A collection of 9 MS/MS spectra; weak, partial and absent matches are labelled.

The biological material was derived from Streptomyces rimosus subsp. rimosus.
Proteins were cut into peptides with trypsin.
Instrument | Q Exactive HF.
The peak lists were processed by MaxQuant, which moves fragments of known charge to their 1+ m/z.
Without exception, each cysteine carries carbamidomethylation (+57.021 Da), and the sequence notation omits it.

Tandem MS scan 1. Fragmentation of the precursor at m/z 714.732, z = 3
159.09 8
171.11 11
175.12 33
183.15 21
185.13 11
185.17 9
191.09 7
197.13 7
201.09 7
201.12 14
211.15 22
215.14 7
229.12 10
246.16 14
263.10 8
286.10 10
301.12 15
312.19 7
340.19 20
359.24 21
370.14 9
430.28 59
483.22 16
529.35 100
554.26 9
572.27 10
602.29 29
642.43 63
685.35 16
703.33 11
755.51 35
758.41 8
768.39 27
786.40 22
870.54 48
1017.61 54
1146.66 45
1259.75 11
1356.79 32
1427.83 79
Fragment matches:
y1: 175.12
y2: 246.16
y3: 359.24
y4: 430.28
y5: 529.35
y6: 642.43
y7: 755.51
y8: 870.54
y9: 1017.61
y10: 1146.66
y11: 1259.75
y12: 1356.79
b3: 301.12
b6: 572.27
b7: 685.35
b8: 786.40
b4-H2O: 370.14
b5-H2O: 483.22
b6-H2O: 554.26
b8-H2O: 768.39
a8: 758.41
int(VA): 171.11
int(PL-CO): 183.15
int(IA): 185.13
int(LT-H2O): 197.13
int(SI): 201.12
int(PL): 211.15
int(LT): 215.14
int(DL): 229.12
int(FD): 263.10
int(LTP): 312.19
int(PLE): 340.19
int(PLEFD): 602.29
Interpretation: N[Deamidated]GQSIALTPLEFDLLVALAR
ID confidence: good
Alternative assignments: n/a
Molecular formula: C97H160N24O30
Cleavages seen: 15 of 19
Protein match: DNA-binding response regulator MtrA (mtrA, A0ABY3Z6S1)
Taxon: Streptomyces rimosus
Order not fixed by the main ion series: N1-Q3, S4-A6

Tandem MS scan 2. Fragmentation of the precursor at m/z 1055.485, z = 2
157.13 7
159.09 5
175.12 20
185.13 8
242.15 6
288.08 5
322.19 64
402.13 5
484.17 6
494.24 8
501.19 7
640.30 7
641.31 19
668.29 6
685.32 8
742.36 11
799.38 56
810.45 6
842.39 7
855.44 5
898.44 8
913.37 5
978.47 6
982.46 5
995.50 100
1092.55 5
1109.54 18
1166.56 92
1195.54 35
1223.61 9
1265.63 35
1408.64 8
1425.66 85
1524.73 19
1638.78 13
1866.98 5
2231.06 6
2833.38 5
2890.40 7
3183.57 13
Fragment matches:
y1: 175.12
y2: 322.19
y4: 494.24
y5: 641.31
y6: 742.36
y7: 799.38
y8: 898.44
y9: 995.50
y10: 1109.54
y11: 1166.56
y12: 1265.63
y13: 1425.66
y14: 1524.73
y15: 1638.78
b2: 185.13
b3: 242.15
b7: 685.32
y9-NH3: 978.47
y13-NH3: 1408.64
b7-NH3: 668.29
a2: 157.13
int(GN[Deamidated]D): 288.08
int(GN[Deamidated]DN): 402.13
Interpretation: ALGN[Deamidated]DNVCVGNPVGTFGDFR
ID confidence: good
Alternative assignments: n/a
Molecular formula: C90H136N26O31S
Cleavages seen: 16 of 19
Protein match: Oligopeptide-binding protein OppA (oppA2, A0ABY3YZP0)
Taxon: Streptomyces rimosus
Order not fixed by the main ion series: A1-L2, N4-D5, G17-D18

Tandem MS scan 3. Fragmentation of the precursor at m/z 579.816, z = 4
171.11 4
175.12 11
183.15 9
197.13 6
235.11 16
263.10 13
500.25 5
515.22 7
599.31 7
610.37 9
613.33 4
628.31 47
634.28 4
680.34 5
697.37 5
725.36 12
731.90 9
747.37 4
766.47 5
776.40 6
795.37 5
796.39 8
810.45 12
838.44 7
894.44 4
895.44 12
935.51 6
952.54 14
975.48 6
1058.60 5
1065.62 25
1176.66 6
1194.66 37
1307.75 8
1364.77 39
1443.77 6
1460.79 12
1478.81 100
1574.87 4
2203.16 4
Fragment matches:
y1: 175.12
y6: 610.37
y7: 766.47
y9: 952.54
y10: 1065.62
y11: 1194.66
y12: 1307.75
y13: 1364.77
y14: 1478.81
y20: 2203.16
b4: 500.25
b5: 628.31
b6: 725.36
b7: 838.44
y9-NH3: 935.51
y11-H2O: 1176.66
y15-NH3: 1574.87
a6: 697.37
a7: 810.45
int(GL): 171.11
int(PV): 197.13
int(DRDQ): 515.22
Interpretation: IDRDQPLNGLELGERPAPVAR
ID confidence: firm
Alternative assignments: n/a
Molecular formula: C99H166N32O32
Cleavages seen: 13 of 20
Protein match: Alcohol dehydrogenase (SRIMR7_13025, A0ABY3YYF3)
Taxon: Streptomyces rimosus
Order not fixed by the main ion series: D2-D4, G13-E14, P16-A20

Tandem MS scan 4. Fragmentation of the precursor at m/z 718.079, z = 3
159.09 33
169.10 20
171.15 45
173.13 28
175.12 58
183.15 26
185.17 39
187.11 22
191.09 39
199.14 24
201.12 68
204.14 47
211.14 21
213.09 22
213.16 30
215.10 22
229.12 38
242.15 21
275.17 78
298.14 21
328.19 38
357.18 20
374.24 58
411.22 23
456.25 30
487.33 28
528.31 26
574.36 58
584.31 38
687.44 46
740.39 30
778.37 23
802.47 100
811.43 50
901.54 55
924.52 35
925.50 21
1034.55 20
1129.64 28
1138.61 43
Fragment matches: none
Interpretation: unidentified

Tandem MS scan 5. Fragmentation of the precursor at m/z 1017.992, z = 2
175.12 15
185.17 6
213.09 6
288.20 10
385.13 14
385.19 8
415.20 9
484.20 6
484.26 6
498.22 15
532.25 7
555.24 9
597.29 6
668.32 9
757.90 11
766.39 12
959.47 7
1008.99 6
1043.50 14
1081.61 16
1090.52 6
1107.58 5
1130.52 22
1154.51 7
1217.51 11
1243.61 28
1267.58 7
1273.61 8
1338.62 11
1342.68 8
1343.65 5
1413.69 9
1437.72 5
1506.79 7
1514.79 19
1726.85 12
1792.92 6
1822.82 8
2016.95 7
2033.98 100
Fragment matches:
y10: 1154.51
y11: 1267.58
y12: 1338.62
b6: 597.29
y9-CH4SO: 959.47
a2: 185.17
Interpretation: VLPDGDVAIMM[Oxidation]VEAEATEK as its M+1 isotope
ID confidence: speculative
Alternative assignments: VLPDGDVAIM[Oxidation]MVEAEATEK as its M+1 isotope (speculative)

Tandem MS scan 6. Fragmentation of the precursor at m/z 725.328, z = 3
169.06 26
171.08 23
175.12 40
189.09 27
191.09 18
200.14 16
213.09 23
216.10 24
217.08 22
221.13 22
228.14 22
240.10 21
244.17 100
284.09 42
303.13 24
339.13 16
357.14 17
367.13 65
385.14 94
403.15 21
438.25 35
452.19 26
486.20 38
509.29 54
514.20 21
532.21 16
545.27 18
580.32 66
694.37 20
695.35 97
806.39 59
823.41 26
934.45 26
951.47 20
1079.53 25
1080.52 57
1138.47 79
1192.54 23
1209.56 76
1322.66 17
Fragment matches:
y2: 244.17
y4: 438.25
y5: 509.29
y6: 580.32
y7: 695.35
y8: 823.41
y9: 951.47
y10: 1080.52
y11: 1209.56
y12: 1322.66
b4: 403.15
y8-NH3: 806.39
y9-NH3: 934.45
y11-NH3: 1192.54
b2-H2O: 169.06
b3-H2O: 284.09
b4-H2O: 385.14
b5-H2O: 532.21
int(ST-H2O): 171.08
int(ST): 189.09
int(NL-CO): 200.14
int(TN): 216.10
int(DT): 217.08
int(NL): 228.14
int(STN): 303.13
Interpretation: EGDTFSTNLEEQQN[Deamidated]AAGHPK
ID confidence: good
Alternative assignments: n/a
Molecular formula: C90H136N26O37
Cleavages seen: 11 of 19
Protein match: Uncharacterized protein (SRIMR7_36295, A0ABY3ZGP8)
Taxon: Streptomyces rimosus
Order not fixed by the main ion series: E1-T4, F5-N8, G17-H18, P19-K20

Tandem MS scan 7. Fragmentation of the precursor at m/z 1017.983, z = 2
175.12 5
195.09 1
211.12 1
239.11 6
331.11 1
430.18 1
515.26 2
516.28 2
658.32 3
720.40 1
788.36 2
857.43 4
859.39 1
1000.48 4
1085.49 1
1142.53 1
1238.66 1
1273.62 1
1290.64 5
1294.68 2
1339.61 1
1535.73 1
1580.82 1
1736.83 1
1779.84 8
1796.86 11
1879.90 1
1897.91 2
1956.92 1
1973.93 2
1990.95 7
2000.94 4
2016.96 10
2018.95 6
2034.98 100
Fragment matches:
y1: 175.12
y6: 857.43
y9: 1290.64
y13: 1796.86
y14: 1897.91
b2: 239.11
y9-NH3: 1273.62
y13-NH3: 1779.84
y14-H2O: 1879.90
a2: 211.12
prec: 2034.98
Interpretation: HTPFFN[Deamidated]NYRPQFYFR
ID confidence: good
Alternative assignments: n/a
Molecular formula: C99H127N25O23
Cleavages seen: 5 of 14
Protein match: Elongation factor Tu (tuf2, A0ABY3Z539)
Taxon: Streptomyces rimosus
Order not fixed by the main ion series: P3-N6, N7-R9, P10-F14

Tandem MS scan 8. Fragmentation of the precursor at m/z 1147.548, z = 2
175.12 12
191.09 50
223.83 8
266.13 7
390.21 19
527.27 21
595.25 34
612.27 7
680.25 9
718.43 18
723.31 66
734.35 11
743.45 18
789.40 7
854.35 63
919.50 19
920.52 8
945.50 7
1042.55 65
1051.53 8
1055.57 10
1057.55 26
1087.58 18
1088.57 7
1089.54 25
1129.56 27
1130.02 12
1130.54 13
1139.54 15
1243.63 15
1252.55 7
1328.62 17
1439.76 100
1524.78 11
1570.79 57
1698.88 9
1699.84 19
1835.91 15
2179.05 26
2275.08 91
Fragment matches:
y1: 175.12
y4: 390.21
y5: 527.27
y9: 945.50
y10: 1042.55
y12: 1243.63
y14: 1439.76
y15: 1570.79
y16: 1698.88
y17: 1835.91
y21++: 1089.54
b6: 595.25
b7: 723.31
b8: 854.35
int(HQ): 266.13
Interpretation: N[Deamidated]GGEVHQMPVNSPPHAIHGTGR as its M+1 isotope
ID confidence: good
Alternative assignments: n/a
Molecular formula: C96H149N33O31S
Cleavages seen: 11 of 21
Protein match: Aldose 1-epimerase (SRIMR7_20785, A0ABY3Z3Q1)
Taxon: Streptomyces rimosus
Order not fixed by the main ion series: G2-V5, P9-V10, N11-S12, P14-I17, G19-G21

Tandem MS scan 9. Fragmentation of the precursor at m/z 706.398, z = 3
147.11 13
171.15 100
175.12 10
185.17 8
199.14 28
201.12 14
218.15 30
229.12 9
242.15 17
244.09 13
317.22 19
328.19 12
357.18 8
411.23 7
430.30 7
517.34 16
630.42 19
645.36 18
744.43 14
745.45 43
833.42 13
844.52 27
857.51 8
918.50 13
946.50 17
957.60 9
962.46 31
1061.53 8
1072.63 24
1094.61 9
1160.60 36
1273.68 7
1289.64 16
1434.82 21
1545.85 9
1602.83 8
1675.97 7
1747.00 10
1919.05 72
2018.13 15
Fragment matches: none
Interpretation: unknown